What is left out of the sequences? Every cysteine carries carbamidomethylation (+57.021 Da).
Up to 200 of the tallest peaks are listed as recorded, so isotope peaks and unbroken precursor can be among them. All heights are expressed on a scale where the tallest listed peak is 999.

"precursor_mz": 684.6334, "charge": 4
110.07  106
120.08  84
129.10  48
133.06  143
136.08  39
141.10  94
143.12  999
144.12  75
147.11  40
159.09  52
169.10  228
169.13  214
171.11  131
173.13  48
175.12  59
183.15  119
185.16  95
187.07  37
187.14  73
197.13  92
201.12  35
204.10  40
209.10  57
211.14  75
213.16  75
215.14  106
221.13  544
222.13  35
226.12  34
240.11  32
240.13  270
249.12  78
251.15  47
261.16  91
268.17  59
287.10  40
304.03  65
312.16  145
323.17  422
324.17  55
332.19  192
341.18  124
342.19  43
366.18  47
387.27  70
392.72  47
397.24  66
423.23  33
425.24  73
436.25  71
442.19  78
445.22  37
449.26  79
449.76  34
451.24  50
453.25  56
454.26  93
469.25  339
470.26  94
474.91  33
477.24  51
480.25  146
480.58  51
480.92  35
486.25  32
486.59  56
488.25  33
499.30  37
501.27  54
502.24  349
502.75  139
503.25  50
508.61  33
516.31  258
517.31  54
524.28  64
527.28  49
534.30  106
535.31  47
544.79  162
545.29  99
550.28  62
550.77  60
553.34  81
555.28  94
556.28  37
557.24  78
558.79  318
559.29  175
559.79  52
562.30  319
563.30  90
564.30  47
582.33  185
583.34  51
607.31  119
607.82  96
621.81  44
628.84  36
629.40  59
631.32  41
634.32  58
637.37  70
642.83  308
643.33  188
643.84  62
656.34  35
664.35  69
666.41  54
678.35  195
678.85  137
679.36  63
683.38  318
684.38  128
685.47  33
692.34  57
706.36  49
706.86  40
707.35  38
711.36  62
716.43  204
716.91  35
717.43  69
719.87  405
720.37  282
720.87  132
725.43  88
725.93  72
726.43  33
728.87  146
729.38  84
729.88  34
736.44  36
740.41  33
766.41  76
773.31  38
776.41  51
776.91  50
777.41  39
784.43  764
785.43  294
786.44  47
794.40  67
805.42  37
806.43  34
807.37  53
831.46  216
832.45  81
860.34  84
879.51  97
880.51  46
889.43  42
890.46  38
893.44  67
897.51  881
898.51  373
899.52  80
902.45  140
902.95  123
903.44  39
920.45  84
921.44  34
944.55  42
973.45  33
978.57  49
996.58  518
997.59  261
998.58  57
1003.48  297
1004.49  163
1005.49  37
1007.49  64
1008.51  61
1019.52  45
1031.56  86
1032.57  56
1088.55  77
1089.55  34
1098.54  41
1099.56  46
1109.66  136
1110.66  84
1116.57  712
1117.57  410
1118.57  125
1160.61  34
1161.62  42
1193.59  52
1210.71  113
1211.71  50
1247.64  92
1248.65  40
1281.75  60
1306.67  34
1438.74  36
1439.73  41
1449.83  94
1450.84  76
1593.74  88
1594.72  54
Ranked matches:
- GIPVDIHPTENLPAATLVLTTLHAGGK	high, 99%
Modifications: none; Bond coverage: 15 of 26; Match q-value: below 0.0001; Organism: Helicobacter cinaedi; Measured neutral mass: 2734.504 Da; Residues the ladder does not order: G1-I2, V4-L12, P13-A14
Annotation:
- a2+, 143.12
- y9+, 897.51
- y8+, 784.43
- y10+, 996.58
- y9+ isotope, 898.51
- y5+, 469.25
- internal PVDIH, 562.30
- y8+ isotope, 785.43
- internal PAA, 240.13
- y10+ isotope, 997.59
- y4+, 332.19
- y6+, 582.33
- internal PVD, 312.16
- y11+, 1109.66
- b2+, 171.11
- internal PAAT, 341.18
- y12+, 1210.71
- immonium H, 110.07
- y9-H2O+, 879.51
- y15+, 1449.83
- internal PTENL, 555.28
- y5+ isotope, 470.26
- internal PAATL, 454.26
- y3+, 261.16
- internal PVDIH isotope, 563.30
- y15++, 725.43
- y11+ isotope, 1110.66
- internal PAATLV, 553.34
- y9+ 2nd isotope, 899.52
- y9++, 449.26
- internal PTEN, 442.19
- y8-H2O+, 766.41
- y15+ isotope, 1450.84
- a2+ isotope, 144.12
- internal IPVD, 425.24
- y15++ isotope, 725.93
- y13+, 1281.75
- b3+, 268.17
- y10+ 2nd isotope, 998.58
- internal TTLH, 453.25
- y6+ isotope, 583.34
- y12+ isotope, 1211.71
- y10-H2O+, 978.57
- y1-H2O+, 129.10
- internal DIH, 366.18
- internal PVDIH 2nd isotope, 564.30
- y8++, 392.72
- y8+ 2nd isotope, 786.44
- y9-H2O+ isotope, 880.51
- y7++, 342.19
- y1+, 147.11
- b16-NH3++, 805.42
- internal PTENL isotope, 556.28
- y15-NH3++, 716.91
- y9++ isotope, 449.76
- y15++ 2nd isotope, 726.43
- internal TLHA, 423.23

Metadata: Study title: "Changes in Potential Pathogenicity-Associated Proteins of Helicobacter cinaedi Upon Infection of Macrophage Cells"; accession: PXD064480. Organism(s): Helicobacter cinaedi CCUG 18818 = ATCC BAA-847. Digestion: trypsin. Measured on Q Exactive HF.